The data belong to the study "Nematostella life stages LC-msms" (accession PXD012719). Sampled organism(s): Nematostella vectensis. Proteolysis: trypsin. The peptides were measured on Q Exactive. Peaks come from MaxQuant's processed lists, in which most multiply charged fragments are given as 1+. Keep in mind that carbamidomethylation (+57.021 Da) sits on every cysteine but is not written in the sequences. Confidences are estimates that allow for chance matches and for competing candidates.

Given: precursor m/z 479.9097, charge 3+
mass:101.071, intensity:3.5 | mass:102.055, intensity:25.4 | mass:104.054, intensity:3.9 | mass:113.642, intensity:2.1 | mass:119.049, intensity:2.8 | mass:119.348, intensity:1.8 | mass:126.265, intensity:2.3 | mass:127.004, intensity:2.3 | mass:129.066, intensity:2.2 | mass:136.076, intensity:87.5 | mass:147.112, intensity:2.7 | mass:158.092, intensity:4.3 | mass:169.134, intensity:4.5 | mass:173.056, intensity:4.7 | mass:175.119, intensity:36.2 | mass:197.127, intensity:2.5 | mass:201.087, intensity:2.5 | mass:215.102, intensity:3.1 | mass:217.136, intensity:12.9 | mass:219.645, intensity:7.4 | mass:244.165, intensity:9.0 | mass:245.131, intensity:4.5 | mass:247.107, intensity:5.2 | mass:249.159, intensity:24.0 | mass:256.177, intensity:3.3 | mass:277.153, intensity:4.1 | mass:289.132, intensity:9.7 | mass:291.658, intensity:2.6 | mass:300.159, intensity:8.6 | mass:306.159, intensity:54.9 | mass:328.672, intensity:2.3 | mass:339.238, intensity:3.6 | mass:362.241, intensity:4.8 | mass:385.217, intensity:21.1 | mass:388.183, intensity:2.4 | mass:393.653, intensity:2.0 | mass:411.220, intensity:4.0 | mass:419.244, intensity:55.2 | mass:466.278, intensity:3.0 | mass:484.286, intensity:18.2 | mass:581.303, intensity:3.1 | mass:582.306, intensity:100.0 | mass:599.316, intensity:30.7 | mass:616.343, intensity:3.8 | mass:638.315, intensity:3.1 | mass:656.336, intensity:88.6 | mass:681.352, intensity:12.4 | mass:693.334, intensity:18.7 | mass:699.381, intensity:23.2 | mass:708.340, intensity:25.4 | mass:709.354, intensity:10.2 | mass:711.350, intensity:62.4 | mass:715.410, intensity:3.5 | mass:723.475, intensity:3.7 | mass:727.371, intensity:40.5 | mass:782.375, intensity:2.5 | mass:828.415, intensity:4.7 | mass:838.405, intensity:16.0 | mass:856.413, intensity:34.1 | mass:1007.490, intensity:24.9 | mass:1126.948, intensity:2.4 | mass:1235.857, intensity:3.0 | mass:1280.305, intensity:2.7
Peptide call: RVEVDGAEYLMR
Estimated probability: 0.99
Mods: none
Precursor mass error: -0.6 ppm
Matched intensity: 85%
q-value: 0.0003
Protein match: Uncharacterized protein (NEMVEDRAFT_v1g236715, A7RX67)
Location: 261-272
Protein's organism: Nematostella vectensis
Residues whose order the peaks leave open: R1-V2
Identified fragments:
mass:101.071, intensity:3.5, ann:GA-CO internal | mass:102.055, intensity:25.4, ann:imm. E | mass:104.054, intensity:3.9, ann:imm. M | mass:113.642, intensity:2.1, ann:none | mass:119.049, intensity:2.8, ann:none | mass:119.348, intensity:1.8, ann:none | mass:126.265, intensity:2.3, ann:none | mass:127.004, intensity:2.3, ann:none | mass:129.066, intensity:2.2, ann:GA internal | mass:136.076, intensity:87.5, ann:imm. Y | mass:147.112, intensity:2.7, ann:none | mass:158.092, intensity:4.3, ann:y1-NH3 | mass:169.134, intensity:4.5, ann:none | mass:173.056, intensity:4.7, ann:DG internal | mass:175.119, intensity:36.2, ann:y1 | mass:197.127, intensity:2.5, ann:none | mass:201.087, intensity:2.5, ann:AE internal | mass:215.102, intensity:3.1, ann:VD internal | mass:217.136, intensity:12.9, ann:LM-CO internal | mass:219.645, intensity:7.4, ann:none | mass:244.165, intensity:9.0, ann:none | mass:245.131, intensity:4.5, ann:LM internal | mass:247.107, intensity:5.2, ann:none | mass:249.159, intensity:24.0, ann:YL-CO internal | mass:256.177, intensity:3.3, ann:b2 | mass:277.153, intensity:4.1, ann:YL internal | mass:289.132, intensity:9.7, ann:y2-NH3 | mass:291.658, intensity:2.6, ann:y4²⁺ | mass:300.159, intensity:8.6, ann:b5²⁺ | mass:306.159, intensity:54.9, ann:y2 | mass:328.672, intensity:2.3, ann:b6²⁺ | mass:339.238, intensity:3.6, ann:none | mass:362.241, intensity:4.8, ann:none | mass:385.217, intensity:21.1, ann:b3 | mass:388.183, intensity:2.4, ann:none | mass:393.653, intensity:2.0, ann:none | mass:411.220, intensity:4.0, ann:none | mass:419.244, intensity:55.2, ann:y3 | mass:466.278, intensity:3.0, ann:b4-H2O | mass:484.286, intensity:18.2, ann:b4 | mass:581.303, intensity:3.1, ann:b5-H2O | mass:582.306, intensity:100.0, ann:y4 | mass:599.316, intensity:30.7, ann:b5 | mass:616.343, intensity:3.8, ann:none | mass:638.315, intensity:3.1, ann:none | mass:656.336, intensity:88.6, ann:b6 | mass:681.352, intensity:12.4, ann:none | mass:693.334, intensity:18.7, ann:y5-H2O | mass:699.381, intensity:23.2, ann:a7 | mass:708.340, intensity:25.4, ann:none | mass:709.354, intensity:10.2, ann:b7-H2O | mass:711.350, intensity:62.4, ann:y5 | mass:715.410, intensity:3.5, ann:none | mass:723.475, intensity:3.7, ann:none | mass:727.371, intensity:40.5, ann:b7 | mass:782.375, intensity:2.5, ann:none | mass:828.415, intensity:4.7, ann:a8 | mass:838.405, intensity:16.0, ann:b8-H2O | mass:856.413, intensity:34.1, ann:b8 | mass:1007.490, intensity:24.9, ann:none | mass:1126.948, intensity:2.4, ann:none | mass:1235.857, intensity:3.0, ann:none | mass:1280.305, intensity:2.7, ann:none